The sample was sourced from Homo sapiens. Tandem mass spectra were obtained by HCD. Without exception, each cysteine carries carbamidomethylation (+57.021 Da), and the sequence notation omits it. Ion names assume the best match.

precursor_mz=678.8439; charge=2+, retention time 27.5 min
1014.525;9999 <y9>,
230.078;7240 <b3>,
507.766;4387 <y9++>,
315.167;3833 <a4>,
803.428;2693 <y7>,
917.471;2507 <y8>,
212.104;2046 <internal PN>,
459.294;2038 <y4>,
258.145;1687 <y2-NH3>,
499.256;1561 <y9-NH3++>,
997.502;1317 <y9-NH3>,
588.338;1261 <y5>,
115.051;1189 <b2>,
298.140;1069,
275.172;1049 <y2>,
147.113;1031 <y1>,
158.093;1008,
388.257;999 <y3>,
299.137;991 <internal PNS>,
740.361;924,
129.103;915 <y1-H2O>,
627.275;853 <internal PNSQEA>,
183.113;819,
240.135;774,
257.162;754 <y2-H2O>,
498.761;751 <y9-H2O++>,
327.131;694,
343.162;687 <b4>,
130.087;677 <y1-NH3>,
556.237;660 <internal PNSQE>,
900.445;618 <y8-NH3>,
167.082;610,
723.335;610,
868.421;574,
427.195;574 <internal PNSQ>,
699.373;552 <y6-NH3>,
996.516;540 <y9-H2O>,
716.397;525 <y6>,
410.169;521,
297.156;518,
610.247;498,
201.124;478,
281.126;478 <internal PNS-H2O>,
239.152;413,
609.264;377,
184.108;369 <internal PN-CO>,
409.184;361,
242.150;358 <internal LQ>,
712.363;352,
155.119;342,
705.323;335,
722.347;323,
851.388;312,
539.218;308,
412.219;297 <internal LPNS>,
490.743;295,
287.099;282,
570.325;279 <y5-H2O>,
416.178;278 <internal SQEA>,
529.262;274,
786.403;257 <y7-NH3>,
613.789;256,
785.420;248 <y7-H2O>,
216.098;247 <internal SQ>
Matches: {"GGDLPNSQEALQK": 0.99}
Formula: C56H93N17O22
Monoisotopic mass: 1355.6681 Da
Precursor error: +3.8 ppm
Share of listed intensity explained: 81%
Backbone bonds with an ion: 11 of 12
Species: Homo sapiens
Stretches of unproven order: none